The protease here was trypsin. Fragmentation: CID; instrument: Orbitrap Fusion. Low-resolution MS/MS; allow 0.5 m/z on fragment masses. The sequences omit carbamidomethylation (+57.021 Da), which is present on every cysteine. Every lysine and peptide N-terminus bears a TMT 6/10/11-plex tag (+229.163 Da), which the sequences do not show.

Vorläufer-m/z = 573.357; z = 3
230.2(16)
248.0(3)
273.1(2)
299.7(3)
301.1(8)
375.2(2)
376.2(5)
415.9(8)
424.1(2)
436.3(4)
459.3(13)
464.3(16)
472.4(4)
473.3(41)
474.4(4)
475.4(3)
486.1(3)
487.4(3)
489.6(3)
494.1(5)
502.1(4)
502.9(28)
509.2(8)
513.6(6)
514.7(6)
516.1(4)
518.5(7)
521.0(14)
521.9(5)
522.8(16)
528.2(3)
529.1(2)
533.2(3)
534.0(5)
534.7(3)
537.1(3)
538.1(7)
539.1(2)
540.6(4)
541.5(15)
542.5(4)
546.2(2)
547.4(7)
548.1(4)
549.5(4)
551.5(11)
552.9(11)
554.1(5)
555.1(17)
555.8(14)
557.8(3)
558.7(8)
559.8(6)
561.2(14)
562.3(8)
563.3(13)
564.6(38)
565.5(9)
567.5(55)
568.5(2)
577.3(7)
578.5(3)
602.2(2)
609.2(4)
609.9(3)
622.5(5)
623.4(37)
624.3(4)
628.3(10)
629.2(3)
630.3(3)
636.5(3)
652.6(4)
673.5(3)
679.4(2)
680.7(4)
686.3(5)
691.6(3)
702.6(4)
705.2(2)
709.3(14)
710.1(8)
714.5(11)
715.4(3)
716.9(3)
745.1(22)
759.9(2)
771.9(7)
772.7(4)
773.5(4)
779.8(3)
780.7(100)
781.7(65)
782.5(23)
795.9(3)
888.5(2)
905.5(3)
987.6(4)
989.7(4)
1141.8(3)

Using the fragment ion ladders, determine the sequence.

Given a precursor m/z of 573.357 and a charge of 3+, the neutral mass equals 1717.049 Da.

We read the b series from the N-terminus, starting from a proton (1.007):
b1 301.1: +300.1 = A with the terminal +229.16
b2 464.3: +163.2 = Y
b3 577.3: +113.0 = L/I
b4 714.5: +137.2 = H
b6 888.5: +174.0 = maybe S + S
From the final b ion to the whole peptide (MH+ minus water): 811.5 = residues left unassigned

Combined: AYLH[174.0 Da][811.5 Da]. These steps give only the mass of each gap. L = Leu or Ile.

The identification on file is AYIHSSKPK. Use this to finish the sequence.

SS accounts for the 174.0 gap (calc. 174.064).
K[+229.1629]PK[+229.1629] accounts for the 811.5 gap (calc. 811.569).
Peptide mass: 1717.050 Da (calculated).

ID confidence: 0.99
Identified fragments: b1 at 301.1, y3²⁺ or b7³⁺ at 415.9, y4²⁺ at 459.3, b2 at 464.3, y2 at 473.3, y2+i at 474.4, y5²⁺ at 502.9, precursor-H2O³⁺ at 567.5, b3 at 577.3, b3+i at 578.5, b7²⁺ at 623.4, y7²⁺ at 628.3, y8²⁺ at 709.3, b4 at 714.5, b4+i at 715.4, b6 at 888.5, y6 at 1141.8